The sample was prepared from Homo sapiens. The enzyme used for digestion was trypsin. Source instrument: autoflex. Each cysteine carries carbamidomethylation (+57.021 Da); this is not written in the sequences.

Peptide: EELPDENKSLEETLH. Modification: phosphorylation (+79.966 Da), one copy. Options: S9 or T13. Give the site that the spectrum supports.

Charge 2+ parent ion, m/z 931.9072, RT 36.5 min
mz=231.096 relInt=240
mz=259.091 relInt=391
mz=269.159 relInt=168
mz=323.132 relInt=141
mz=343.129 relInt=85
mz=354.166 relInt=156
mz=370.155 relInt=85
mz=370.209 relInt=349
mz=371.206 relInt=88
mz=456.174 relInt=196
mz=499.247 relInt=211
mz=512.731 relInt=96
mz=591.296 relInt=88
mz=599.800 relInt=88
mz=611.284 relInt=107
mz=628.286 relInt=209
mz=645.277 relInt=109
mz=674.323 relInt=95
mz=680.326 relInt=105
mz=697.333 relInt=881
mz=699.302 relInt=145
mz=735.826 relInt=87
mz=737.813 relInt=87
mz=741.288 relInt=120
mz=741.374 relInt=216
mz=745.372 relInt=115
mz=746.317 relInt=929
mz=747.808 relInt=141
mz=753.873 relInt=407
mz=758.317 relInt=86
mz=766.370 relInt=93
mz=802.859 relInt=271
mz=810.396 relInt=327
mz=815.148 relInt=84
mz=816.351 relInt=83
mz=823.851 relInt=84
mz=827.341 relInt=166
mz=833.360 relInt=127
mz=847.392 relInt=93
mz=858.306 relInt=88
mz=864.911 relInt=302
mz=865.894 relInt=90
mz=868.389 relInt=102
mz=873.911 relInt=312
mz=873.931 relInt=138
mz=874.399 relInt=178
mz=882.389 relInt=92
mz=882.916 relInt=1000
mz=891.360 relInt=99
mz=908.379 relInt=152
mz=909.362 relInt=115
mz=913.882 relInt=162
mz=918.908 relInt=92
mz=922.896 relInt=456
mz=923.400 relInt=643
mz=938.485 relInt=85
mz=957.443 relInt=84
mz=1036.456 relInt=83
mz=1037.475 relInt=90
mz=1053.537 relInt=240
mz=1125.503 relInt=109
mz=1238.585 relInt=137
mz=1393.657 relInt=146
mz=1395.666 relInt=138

Localization to S9 is in line with y(3) at 370.209, y(4) at 499.247 and y(6) at 741.374; localization to T13 is not. The residue carrying it is S9: EELPDENKS(+79.97)LEETLH.

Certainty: 0.99
Labelled peaks: 231.096 is a(2) | 259.091 is b(2) | 269.159 is y(2) | 354.166 is b(3)-H2O | 370.209 is y(3) | 499.247 is y(4) | 512.731 is b(9)-H3PO4 2+ | 591.296 is y(10)-H3PO4 2+ | 628.286 is y(5) | 697.333 is y(12)-H3PO4 2+ | 737.813 is y(12)-NH3 2+ | 741.374 is y(6) | 746.317 is y(12) 2+ | 753.873 is y(13)-H3PO4 2+ | 802.859 is y(13) 2+ | 810.396 is y(7)-H3PO4 | 827.341 is b(7) | 882.916 is precursor-H3PO4 2+ | 908.379 is y(7) | 922.896 is precursor-H2O 2+ | 923.400 is precursor-H2O 2+ M+1 | 938.485 is y(8)-H3PO4 | 1036.456 is y(8) | 1393.657 is y(12)-H3PO4